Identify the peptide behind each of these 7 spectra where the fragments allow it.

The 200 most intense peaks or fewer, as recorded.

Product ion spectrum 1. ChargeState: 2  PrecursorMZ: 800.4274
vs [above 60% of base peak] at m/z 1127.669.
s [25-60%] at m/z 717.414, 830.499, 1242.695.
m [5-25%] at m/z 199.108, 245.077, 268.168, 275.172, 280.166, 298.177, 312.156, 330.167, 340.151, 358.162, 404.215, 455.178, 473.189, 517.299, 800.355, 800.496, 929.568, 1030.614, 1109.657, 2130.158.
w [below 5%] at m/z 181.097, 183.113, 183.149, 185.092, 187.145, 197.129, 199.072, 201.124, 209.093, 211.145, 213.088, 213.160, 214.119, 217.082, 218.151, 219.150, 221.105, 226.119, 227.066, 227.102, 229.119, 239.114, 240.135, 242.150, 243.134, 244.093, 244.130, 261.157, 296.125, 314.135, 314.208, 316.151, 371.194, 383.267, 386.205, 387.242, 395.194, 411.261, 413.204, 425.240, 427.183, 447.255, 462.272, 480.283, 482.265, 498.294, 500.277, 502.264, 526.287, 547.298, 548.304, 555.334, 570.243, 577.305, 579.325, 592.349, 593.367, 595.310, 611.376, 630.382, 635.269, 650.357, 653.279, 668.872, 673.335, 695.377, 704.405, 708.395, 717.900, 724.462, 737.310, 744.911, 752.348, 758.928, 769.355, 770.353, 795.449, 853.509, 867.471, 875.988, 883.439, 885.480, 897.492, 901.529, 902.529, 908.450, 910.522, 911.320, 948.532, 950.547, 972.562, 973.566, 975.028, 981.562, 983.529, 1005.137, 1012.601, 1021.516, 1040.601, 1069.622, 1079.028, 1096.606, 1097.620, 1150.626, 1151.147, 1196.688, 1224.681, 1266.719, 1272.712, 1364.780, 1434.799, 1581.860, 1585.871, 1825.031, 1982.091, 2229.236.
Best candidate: [+27.9949]-ESLDPTVISIIEGAK 80% / ES[+27.9949]LDPTVISIIEGAK 5%
Species: Saccharomyces cerevisiae
Precursor neutral mass: 1598.840 Da
Assignments for the first candidate:
- y11, 1127.669
- y8, 830.499
- y7, 717.414
- y12, 1242.695
- y9, 929.568
- b4-H2O, 455.178
- y10, 1030.614
- b3-H2O, 340.151
- b2, 245.077
- b3, 358.162
- y5, 517.299
- int. PTV-H2O, 280.166
- b4, 473.189
- int. PT, 199.108
- a3, 330.167
- y3, 275.172
- y4, 404.215
- int. PTV, 298.177
- y11-H2O, 1109.657
- y6, 630.382
- b7-H2O, 752.348
- y2-NH3, 201.124
- int. SLD, 316.151
- int. PTVI, 411.261
- int. PT-H2O, 181.097
- b2-H2O, 227.066
- b6-H2O, 653.279
- int. DPT-H2O, 296.125
- int. PTVIS, 498.294
- int. LD, 229.119
- int. PTVISI, 611.376
- int. DPT, 314.135
- a2, 217.082
- int. TVI, 314.208
- y4-H2O, 386.205
- int. SLDP, 413.204
- int. IEGA, 371.194
- int. IE, 243.134
- y10-H2O, 1012.601
- int. DP-CO, 185.092
- b5, 570.243
- int. DP, 213.088
- y12-H2O, 1224.681
- y11-H2O++, 555.334
- y5-NH3, 500.277
- b7, 770.353
- b8, 883.439
- y2, 218.151
- int. VI, 213.160

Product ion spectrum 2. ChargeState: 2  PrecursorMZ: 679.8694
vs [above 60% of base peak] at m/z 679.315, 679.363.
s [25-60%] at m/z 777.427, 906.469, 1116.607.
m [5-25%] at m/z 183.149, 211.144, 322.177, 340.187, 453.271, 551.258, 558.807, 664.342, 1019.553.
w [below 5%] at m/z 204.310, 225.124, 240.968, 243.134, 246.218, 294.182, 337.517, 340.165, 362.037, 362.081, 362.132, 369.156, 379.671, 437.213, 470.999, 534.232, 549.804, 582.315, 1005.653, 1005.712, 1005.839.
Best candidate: [+27.9949]-LTPLELLNFDR 90%
Mass error: +0.1 ppm
Matched intensity: 57%
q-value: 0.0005
Species: Saccharomyces cerevisiae
Precursor neutral mass: 1357.724 Da
Order taken from the database: L1-T2, F9-R11
Assignments:
- y7, 906.469
- y9, 1116.607
- y6, 777.427
- b3, 340.187
- y9++, 558.807
- y5, 664.342
- y8, 1019.553
- int. PL-CO, 183.149
- y4, 551.258
- int. PL, 211.144
- b4, 453.271
- b3-H2O, 322.177
- y3, 437.213
- b5, 582.315
- y4-NH3, 534.232
- b2, 243.134
- b2-H2O, 225.124
- y9-H2O++, 549.804

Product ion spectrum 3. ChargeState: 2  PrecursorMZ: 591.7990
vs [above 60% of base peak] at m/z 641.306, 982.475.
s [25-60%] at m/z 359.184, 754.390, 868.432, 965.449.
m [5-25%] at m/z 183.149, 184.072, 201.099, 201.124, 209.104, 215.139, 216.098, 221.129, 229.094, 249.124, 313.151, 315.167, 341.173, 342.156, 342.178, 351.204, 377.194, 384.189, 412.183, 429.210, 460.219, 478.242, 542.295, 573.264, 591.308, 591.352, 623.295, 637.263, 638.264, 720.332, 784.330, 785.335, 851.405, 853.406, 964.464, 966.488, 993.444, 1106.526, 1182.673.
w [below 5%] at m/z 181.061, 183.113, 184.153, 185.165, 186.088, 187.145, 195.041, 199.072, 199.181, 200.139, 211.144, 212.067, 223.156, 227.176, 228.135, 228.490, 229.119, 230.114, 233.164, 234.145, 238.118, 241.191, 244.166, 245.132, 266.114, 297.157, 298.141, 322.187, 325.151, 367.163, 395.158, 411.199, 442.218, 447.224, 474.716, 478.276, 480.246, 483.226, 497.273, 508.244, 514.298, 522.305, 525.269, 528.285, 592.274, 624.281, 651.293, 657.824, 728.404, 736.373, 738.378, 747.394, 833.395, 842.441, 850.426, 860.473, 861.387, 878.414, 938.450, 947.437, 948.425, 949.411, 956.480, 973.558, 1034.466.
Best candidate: SINNLYTW[+15.9949]R 75%
Precursor neutral mass: 1181.583 Da
Assignments:
- y7, 982.475
- y4, 641.306
- y2-H2O, 359.184
- y5, 754.390
- y6, 868.432
- y7-NH3, 965.449
- y3, 478.242
- b2, 201.124
- int. NN, 229.094
- int. INN, 342.178
- y7-H2O, 964.464
- y2, 377.194
- b3, 315.167
- y4-H2O, 623.295
- b4-NH3, 412.183
- b5, 542.295
- b4, 429.210
- int. NN-CO, 201.099
- y6-NH3, 851.405
- int. IN-CO, 200.139
- b5-NH3, 525.269
- y4-NH3, 624.281
- int. IN, 228.135
- y6-H2O, 850.426
- a5, 514.298
- b3-H2O, 297.157
- b3-NH3, 298.141
- b2-H2O, 183.113
- y7-NH3++, 483.226
- b4-H2O, 411.199
- y5-H2O, 736.373

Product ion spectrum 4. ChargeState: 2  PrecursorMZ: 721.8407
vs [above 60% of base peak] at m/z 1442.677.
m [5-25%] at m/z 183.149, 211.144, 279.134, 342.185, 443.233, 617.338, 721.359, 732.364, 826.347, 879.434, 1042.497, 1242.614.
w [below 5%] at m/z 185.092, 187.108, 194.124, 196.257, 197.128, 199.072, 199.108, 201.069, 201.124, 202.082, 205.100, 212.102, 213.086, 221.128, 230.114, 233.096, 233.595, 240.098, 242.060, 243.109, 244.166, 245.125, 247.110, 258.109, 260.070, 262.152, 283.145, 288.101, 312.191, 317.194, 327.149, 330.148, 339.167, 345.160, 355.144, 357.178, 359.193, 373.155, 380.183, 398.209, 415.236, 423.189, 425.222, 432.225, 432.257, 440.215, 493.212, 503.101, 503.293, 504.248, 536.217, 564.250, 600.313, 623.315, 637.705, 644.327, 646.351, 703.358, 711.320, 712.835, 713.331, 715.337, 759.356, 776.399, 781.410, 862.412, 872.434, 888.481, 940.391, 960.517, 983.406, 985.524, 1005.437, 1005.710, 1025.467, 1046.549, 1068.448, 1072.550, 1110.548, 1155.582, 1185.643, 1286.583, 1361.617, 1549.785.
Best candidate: no peptide assigned
Precursor neutral mass: 1441.667 Da

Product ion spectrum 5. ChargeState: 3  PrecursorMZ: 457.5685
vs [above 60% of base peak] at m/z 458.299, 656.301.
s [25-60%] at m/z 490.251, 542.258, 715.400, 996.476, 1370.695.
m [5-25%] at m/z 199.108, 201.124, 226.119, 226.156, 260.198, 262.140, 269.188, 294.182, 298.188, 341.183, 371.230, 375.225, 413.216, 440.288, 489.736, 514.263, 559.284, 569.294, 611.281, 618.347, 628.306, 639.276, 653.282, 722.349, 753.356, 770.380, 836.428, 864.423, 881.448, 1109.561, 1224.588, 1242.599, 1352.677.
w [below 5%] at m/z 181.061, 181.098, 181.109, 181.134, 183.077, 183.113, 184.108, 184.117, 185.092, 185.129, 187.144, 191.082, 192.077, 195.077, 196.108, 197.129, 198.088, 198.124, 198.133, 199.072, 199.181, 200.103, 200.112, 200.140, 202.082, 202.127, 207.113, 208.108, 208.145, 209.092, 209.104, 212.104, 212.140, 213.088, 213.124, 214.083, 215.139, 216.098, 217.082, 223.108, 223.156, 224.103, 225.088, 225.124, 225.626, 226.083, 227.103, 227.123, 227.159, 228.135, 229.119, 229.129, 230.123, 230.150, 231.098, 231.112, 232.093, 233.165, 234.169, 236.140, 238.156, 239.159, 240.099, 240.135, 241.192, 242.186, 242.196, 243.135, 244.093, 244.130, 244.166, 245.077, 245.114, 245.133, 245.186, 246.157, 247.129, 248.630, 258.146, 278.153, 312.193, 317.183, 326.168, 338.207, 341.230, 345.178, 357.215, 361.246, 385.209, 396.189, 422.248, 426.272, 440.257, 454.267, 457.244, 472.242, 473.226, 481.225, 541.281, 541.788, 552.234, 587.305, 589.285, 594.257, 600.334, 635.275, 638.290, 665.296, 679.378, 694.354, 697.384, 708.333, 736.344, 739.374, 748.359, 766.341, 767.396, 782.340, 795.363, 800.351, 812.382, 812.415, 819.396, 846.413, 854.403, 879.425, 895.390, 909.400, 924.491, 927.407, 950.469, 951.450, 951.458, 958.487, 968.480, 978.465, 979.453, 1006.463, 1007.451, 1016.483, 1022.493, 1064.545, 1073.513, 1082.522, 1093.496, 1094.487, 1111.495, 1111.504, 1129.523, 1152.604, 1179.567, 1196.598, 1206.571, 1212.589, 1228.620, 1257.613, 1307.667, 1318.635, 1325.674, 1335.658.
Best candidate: [+27.9949]-LRDENPKDLDK 90%
Mass error: -0.1 ppm
Matched intensity: 59%
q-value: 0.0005
Species: Saccharomyces cerevisiae
Precursor neutral mass: 1369.684 Da
Order taken from the database: L1-R2
Assignments:
- b5, 656.301
- precursor, 1370.695
- b8, 996.476
- b4, 542.258
- y6, 715.400
- y4, 490.251
- b3, 413.216
- b10, 1224.588
- y2, 262.140
- int. PK, 226.156
- a4, 514.263
- y5, 618.347
- b7-NH3, 864.423
- int. PKDLD, 569.294
- y3, 375.225
- b8-H2O++, 489.736
- b5-NH3, 639.276
- int. DL-CO, 201.124
- a5, 628.306
- b9, 1109.561
- int. PKD, 341.183
- b6, 753.356
- b2, 298.188
- b7, 881.448
- int. DL, 229.119
- y4-H2O, 472.242
- y2-H2O, 244.130
- b8-NH3, 979.453
- b5-H2O, 638.290
- int. PKDL, 454.267
- b10-H2O, 1206.571
- y6-H2O, 697.384
- y3-H2O, 357.215
- y5-H2O, 600.334
- b3-NH3, 396.189
- y8, 958.487
- y2-NH3, 245.114
- int. PK 13C, 227.159
- int. DE, 245.077
- y9, 1073.513
- y4-NH3, 473.226
- y7-NH3, 812.415
- int. EN-H2O, 226.083
- a8, 968.480
- int. DE-CO, 217.082
- int. DL-CO 13C, 202.127
- int. EN-CO, 216.098
- y10-NH3, 1212.589
- b8-H2O, 978.465
- int. EN, 244.093
- a10, 1196.598
- int. NP-CO, 184.108
- int. DL 13C, 230.123
- b3++, 207.113
- int. NP, 212.104

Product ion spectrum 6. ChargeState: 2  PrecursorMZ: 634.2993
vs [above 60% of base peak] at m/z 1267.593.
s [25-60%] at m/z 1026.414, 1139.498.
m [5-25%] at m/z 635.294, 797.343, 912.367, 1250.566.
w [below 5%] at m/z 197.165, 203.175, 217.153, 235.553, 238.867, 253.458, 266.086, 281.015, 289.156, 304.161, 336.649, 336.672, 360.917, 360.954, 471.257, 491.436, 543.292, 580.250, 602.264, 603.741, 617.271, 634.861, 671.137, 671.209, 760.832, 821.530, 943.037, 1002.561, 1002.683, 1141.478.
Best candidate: KLNDSSTW[+31.9898]ER 85%
Mass error: +0.0 ppm
Matched intensity: 74%
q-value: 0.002
Species: Saccharomyces cerevisiae
Precursor neutral mass: 1266.584 Da
Order taken from the database: S5-W8, E9-R10
Assignments:
- precursor, 1267.593
- y8, 1026.414
- y9, 1139.498
- y6, 797.343
- y7, 912.367
- y2, 304.161
- b4, 471.257

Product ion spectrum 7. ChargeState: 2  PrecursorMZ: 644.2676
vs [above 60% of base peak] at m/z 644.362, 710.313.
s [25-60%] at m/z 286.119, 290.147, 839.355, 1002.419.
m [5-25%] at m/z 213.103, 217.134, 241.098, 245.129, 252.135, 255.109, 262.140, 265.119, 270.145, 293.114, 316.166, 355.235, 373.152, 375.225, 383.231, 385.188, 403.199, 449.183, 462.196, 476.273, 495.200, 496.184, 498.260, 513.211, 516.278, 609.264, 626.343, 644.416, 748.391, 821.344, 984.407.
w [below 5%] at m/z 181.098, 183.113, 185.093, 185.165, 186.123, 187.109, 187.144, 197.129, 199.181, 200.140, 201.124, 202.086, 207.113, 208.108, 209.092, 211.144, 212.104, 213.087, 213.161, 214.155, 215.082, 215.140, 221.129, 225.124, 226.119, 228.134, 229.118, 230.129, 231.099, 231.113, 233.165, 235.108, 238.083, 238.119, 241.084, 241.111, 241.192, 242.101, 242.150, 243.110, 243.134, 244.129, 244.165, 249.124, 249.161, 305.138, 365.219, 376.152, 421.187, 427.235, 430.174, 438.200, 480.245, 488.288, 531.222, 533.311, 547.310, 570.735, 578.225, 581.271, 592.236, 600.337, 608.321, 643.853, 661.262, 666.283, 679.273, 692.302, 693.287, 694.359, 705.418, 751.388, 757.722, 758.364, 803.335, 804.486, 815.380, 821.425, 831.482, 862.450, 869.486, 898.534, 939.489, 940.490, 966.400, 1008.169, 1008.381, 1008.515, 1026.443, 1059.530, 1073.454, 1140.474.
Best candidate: [+27.9949]-WAYETFGDDR 90%
Mass error: +0.2 ppm
Matched intensity: 45%
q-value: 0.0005
Species: Saccharomyces cerevisiae
Precursor neutral mass: 1286.521 Da
Order taken from the database: G7-D8, D9-R10
Assignments:
- y6, 710.313
- y7, 839.355
- y8, 1002.419
- y2, 290.147
- b2, 286.119
- y5, 609.264
- y4, 462.196
- y7-H2O, 821.344
- int. YE, 293.114
- y8-H2O, 984.407
- b3, 449.183
- int. YE-CO, 265.119
- a3, 421.187
- int. AY-CO, 207.113
- y6-H2O, 692.302
- int. AY, 235.108
- int. TF-H2O, 231.113
- y5++, 305.138
- b5-H2O, 661.262
- b4, 578.225
- int. ET-H2O, 213.087
- int. TF-CO, 221.129
- y5-NH3, 592.236
- y9, 1073.454
- int. TF, 249.124
- y6-NH3, 693.287
- int. ET, 231.099
- b5, 679.273
- b1, 215.082

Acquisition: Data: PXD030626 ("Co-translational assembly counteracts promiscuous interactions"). Sampled organism(s): Saccharomyces cerevisiae. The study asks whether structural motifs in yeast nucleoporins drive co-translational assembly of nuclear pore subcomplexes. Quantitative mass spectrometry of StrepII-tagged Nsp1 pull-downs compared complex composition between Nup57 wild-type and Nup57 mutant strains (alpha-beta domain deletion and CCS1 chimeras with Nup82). Cleaved with trypsin. Spectra were acquired on Orbitrap Fusion Lumos. Peaks come from MaxQuant's processed lists, in which most multiply charged fragments are given as 1+.